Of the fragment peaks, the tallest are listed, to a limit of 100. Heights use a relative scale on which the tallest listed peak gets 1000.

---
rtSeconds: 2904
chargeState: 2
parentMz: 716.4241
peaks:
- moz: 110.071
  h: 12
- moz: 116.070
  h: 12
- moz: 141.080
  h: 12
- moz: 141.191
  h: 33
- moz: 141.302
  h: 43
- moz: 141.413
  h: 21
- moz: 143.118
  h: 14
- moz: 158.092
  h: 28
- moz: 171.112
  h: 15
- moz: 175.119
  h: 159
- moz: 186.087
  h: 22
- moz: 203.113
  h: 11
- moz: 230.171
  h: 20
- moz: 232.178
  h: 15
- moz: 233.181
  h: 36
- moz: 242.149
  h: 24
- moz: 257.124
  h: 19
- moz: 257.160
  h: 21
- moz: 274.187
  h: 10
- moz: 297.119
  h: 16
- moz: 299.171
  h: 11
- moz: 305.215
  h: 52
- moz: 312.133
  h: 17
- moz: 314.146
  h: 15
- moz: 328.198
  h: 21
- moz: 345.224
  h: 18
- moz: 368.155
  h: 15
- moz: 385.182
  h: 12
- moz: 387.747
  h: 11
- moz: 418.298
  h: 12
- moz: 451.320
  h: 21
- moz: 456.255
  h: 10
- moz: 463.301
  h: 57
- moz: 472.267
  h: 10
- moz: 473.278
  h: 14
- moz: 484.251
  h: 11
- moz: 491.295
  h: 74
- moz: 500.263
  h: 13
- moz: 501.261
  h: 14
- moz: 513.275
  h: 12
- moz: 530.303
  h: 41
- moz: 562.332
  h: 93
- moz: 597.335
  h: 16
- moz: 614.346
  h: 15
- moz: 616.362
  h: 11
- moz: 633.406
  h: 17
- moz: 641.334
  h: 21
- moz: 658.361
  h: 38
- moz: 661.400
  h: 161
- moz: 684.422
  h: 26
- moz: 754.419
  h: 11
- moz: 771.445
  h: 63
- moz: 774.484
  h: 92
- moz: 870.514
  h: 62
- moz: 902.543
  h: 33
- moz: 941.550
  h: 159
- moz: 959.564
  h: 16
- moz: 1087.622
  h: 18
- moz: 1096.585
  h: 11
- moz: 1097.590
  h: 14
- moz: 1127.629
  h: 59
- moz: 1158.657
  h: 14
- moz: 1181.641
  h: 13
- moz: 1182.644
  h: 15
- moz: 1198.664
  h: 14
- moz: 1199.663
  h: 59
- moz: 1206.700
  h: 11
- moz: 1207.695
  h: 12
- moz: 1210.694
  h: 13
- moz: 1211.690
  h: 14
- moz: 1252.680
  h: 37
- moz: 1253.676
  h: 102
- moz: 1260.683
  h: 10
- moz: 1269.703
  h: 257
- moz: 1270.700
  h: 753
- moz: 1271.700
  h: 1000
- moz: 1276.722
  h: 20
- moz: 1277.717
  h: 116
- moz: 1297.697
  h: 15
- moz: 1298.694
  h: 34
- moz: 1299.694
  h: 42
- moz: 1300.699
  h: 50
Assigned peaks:
158.092	y1-NH3
175.119	y1
257.124	int(GQA)
257.160	y2-NH3
274.187	y2
299.171	int(IQG)
305.215	cleaved tag
314.146	int(QGQ)
328.198	y3-NH3
345.224	y3
385.182	int(QGQA)
456.255	y4-NH3
463.301	a1
473.278	y4
491.295	b1
513.275	y5-NH3
530.303	y5
562.332	b2
633.406	a3
641.334	y6-NH3
658.361	y6
661.400	b3
754.419	y7-NH3
771.445	y7
774.484	b4
870.514	y8
902.543	b5
941.550	y9
959.564	b6
1087.622	b7
1158.657	b8
Shortlist: {"(tmtpro)-WAVIQGQAVR": "99%"}
Mass error: +1.2 ppm
Share of listed intensity explained: 30%
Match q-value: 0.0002
Species: Homo sapiens
Observed mass: 1430.834 Da
Residues the ladder does not order: none

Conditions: Organism of origin: Homo sapiens. The proteins had been digested by trypsin. The fragments were produced by HCD.